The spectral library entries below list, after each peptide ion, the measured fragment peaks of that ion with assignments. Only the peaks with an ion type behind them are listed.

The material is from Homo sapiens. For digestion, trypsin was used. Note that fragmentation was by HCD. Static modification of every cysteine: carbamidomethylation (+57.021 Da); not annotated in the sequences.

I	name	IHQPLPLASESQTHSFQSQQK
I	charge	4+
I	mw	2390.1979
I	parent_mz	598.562
# Product m/z	rel. int.	Annotation
796.872	1.00	y14++
761.355	0.87	y13++
379.209	0.80	b3
901.945	0.64	y16++
589.351	0.62	b5
343.705	0.51	b6++
653.320	0.38	y11++
787.873	0.34	y14-H2O++
601.634	0.34	y16+++
853.423	0.33	y15++
251.153	0.20	b2
852.434	0.18	y7
476.266	0.14	b4
989.497	0.13	y8
147.114	0.13	y1
490.264	0.13	y4
295.177	0.12	b5++
129.103	0.11	y1-H2O
618.333	0.10	y5
339.206	0.08	int(QPL)
Estimated confidence: confident

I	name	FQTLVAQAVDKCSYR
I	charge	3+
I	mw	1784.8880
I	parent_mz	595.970
# Product m/z	rel. int.	Annotation
120.081	1.00	imm. F
215.139	0.30	int(TL)
187.144	0.29	int(TL-CO)
713.339	0.20	y5
136.075	0.18	imm. Y
175.119	0.16	y1
828.364	0.16	y6
1197.569	0.14	y10
927.434	0.13	y7
998.459	0.13	y8
101.072	0.11	imm. Q
276.133	0.10	b2
585.243	0.10	y4
599.789	0.10	y10++ isotope
143.118	0.09	int(VA-CO)
200.103	0.08	int(AQ)
599.286	0.08	y10++
185.164	0.07	int(LV-CO)
171.113	0.07	int(VA)
259.107	0.07	b2-NH3
197.128	0.06	int(TL-H2O)
1126.522	0.06	y9
648.817	0.05	y11++
555.254	0.05	y9-NH3++
314.206	0.05	int(TLV)
158.092	0.05	y1-NH3
271.139	0.03	int(AQA)
1109.503	0.03	y9-NH3
499.737	0.03	y8++
213.159	0.03	int(LV)
377.182	0.03	b3
563.773	0.03	y9++
Estimated confidence: confident

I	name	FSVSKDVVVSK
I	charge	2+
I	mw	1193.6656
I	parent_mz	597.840
# Product m/z	rel. int.	Annotation
234.145	1.00	y2
129.102	0.88	y1-H2O
861.505	0.74	y8
524.306	0.65	y10++
120.081	0.63	imm. F
235.108	0.53	b2
480.790	0.45	y9++
147.113	0.42	y1
207.113	0.40	a2
216.134	0.39	y2-H2O
333.213	0.32	y3
316.165	0.30	b3-H2O
960.571	0.25	y9
646.382	0.25	y6
588.835	0.23	p-H2O++
431.256	0.22	y8++
774.473	0.21	y7
130.086	0.20	y1-NH3
628.368	0.19	y6-H2O
763.400	0.18	b7
217.098	0.17	b2-H2O
159.113	0.14	int(SV-CO)
187.108	0.14	int(SV)
531.352	0.13	y5
421.209	0.11	b4
1047.607	0.10	y10
432.282	0.10	y4
664.331	0.09	b6
314.172	0.09	int(DVV)
430.230	0.06	int(VSKD)
515.300	0.06	y10-H2O++
387.741	0.05	y7++
843.496	0.05	y8-H2O
442.267	0.05	int(KDVV)
413.238	0.05	int(DVVV)
Estimated confidence: confident